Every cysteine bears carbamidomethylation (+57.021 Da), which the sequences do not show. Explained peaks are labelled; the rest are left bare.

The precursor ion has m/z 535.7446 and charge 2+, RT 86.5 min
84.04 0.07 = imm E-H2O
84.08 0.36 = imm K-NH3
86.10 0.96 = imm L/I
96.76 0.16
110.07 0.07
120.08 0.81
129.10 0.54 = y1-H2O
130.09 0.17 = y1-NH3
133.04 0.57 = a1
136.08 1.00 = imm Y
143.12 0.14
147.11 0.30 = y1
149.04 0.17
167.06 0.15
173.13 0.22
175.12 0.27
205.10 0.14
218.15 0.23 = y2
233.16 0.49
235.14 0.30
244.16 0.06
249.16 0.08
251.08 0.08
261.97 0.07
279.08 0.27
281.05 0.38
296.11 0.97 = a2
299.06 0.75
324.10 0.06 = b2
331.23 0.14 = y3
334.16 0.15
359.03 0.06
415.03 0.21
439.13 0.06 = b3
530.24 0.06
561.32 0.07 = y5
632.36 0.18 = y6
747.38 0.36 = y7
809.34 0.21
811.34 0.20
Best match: CYDATELAK, confident
Formula: C45H71N11O17S
Theoretical neutral mass: 1069.4750 Da
Mass error: -0.3 ppm
Intensity explained: 52%
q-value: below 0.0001
Measured neutral mass: 1069.475 Da
Order not shown by the fragments: C1-Y2, T5-E6

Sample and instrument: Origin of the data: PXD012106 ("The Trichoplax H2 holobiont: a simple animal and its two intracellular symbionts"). The sample analysed here came from Trichoplax sp. H2. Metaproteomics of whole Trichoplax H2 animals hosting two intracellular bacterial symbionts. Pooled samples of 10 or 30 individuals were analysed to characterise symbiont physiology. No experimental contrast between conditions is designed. Experimental condition: material: whole animals. Digested with trypsin. Acquisition details: instrument Q Exactive, fragmentation HCD.